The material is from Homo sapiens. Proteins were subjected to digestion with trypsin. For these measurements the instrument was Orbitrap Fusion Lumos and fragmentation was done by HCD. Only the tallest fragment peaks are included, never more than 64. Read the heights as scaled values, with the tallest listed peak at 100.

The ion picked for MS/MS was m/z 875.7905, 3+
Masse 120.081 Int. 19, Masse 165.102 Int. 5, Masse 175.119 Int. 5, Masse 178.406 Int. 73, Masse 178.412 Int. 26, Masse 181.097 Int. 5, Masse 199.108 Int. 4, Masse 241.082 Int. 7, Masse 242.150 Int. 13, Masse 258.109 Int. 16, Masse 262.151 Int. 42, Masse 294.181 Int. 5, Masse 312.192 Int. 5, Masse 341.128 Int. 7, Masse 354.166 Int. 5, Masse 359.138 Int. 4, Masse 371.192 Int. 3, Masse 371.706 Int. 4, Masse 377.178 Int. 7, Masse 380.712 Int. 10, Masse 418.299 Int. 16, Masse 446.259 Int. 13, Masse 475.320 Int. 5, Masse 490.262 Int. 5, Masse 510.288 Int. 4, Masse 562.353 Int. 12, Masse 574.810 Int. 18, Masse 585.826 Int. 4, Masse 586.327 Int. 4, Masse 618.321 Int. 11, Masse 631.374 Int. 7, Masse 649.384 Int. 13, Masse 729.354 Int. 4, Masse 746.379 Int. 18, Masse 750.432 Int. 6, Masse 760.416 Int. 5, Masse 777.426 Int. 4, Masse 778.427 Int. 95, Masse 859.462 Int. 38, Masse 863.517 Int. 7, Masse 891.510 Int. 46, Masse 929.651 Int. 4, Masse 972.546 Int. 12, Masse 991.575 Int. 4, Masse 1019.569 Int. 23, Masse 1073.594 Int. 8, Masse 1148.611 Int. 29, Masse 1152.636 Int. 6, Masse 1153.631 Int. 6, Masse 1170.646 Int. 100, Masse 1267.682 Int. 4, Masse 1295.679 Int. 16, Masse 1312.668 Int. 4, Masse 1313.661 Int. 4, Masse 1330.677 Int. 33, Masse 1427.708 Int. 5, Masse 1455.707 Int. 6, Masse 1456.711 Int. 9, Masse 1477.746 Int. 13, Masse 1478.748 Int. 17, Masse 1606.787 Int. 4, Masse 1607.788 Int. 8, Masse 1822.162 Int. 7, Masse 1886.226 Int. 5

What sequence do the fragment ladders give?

The 3+ precursor at m/z 875.7905 corresponds to a neutral mass of 2624.350 Da.

From the C-terminus, the y series, with water plus one proton (19.018) as its origin:
y1 175.119: +156.101 = R
y2 262.151: +87.032 = S
y3 377.178: +115.027 = D
y4 490.262: +113.084 = L/I
y5 618.321: +128.059 = Q
y6 746.379: +128.058 = Q
y7 859.462: +113.083 = L/I
y8 972.546: +113.084 = L/I
y9 1073.594: +101.048 = T
y10 1170.646: +97.052 = P
y11 1330.677: +160.031 = C(+57.02)
y12 1477.746: +147.069 = F
y13 1606.787: +129.041 = E
From the last y ion to the whole peptide (MH+): 1018.57 = a stretch of undetermined residues

The b series is read from the N-terminus and starts from a proton (1.007):
b1 418.299: +417.292 = L/I with the terminal +304.21
b2 475.320: +57.021 = G
b3 562.353: +87.033 = S
b4 649.384: +87.031 = S
b5 778.427: +129.043 = E
b6 891.510: +113.083 = L/I
b7 1019.569: +128.059 = Q
b8 1148.611: +129.042 = E
b9 1295.679: +147.068 = F
b10 1455.707: +160.028 = C(+57.02)

The spectrum is assigned to (tmtpro)-IGSSELQEFC(cam)PTILQQLDSR, calculated mass 2624.344 Da. Telling L from I takes more than these masses.

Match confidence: 0.99
Explained peaks: 175.119 y1 | 262.151 y2 | 377.178 y3 | 490.262 y4 | 618.321 y5 | 746.379 y6 | 859.462 y7 | 972.546 y8 | 1073.594 y9 | 1170.646 y10 | 585.826 y10(2+) | 1330.677 y11 | 1477.746 y12 | 1606.787 y13 | 418.299 b1 | 475.320 b2 | 562.353 b3 | 649.384 b4 | 778.427 b5 | 891.510 b6 | 1019.569 b7 | 1148.611 b8 | 1295.679 b9 | 1455.707 b10 | 729.354 y6-NH3 | 1152.636 y10-H2O | 1312.668 y11-H2O | 1313.661 y11-NH3 | 631.374 b4-H2O | 760.416 b5-H2O | 750.432 a5 | 863.517 a6 | 991.575 a7 | 1267.682 a9 | 1427.708 a10 | 181.097 internal-PT-H2O | 199.108 internal-PT | 242.150 internal-LQ | 258.109 internal-QE | 294.181 internal-PTI-H2O | 312.192 internal-PTI | 341.128 internal-C(cam)PT-H2O | 359.138 internal-C(cam)PT | 371.192 internal-ELQ | 120.081 imm. F | 586.327 y10(2+)+i | 1153.631 y10-H2O+i | 1456.711 b10+i | 1478.748 y12+i